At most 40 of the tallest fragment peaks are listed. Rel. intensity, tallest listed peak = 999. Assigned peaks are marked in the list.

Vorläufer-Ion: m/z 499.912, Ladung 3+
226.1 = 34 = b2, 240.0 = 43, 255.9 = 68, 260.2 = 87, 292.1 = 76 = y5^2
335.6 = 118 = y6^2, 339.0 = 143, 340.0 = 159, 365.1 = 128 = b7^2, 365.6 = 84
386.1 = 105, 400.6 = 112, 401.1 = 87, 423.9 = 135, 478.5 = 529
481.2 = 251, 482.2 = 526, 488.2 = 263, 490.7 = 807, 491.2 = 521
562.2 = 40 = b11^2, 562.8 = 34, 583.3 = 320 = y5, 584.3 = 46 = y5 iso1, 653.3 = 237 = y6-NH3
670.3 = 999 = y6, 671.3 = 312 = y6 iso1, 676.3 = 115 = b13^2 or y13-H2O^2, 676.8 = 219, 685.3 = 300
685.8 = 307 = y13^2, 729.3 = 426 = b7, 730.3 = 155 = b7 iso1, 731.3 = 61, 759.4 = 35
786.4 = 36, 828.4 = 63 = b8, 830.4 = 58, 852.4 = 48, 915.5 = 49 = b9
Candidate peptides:
1. KPM(ox)AGNNVSHANNK [99%]
Share of listed intensity explained: 42%
Protein match: Large ribosomal subunit protein bL28 (rpmB, A0A1E7YM95)
Order not fixed by the main ion series: M3-N7, H10-A11, N12-K14

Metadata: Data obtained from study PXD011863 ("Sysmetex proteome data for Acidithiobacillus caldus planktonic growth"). The sample was sourced from Acidithiobacillus caldus. Part of a biomining project studying planktonic and mineral-attached (biofilm) cells of acidophilic bacteria during chalcopyrite bioleaching, alone or in combinations and inoculation orders. This dataset holds proteomes of planktonic Acidithiobacillus caldus cells. Experimental condition: material: planktonic cells. Enzyme: trypsin. The instrument was LTQ Orbitrap Elite. Fragment m/z values are accurate only to about 0.5.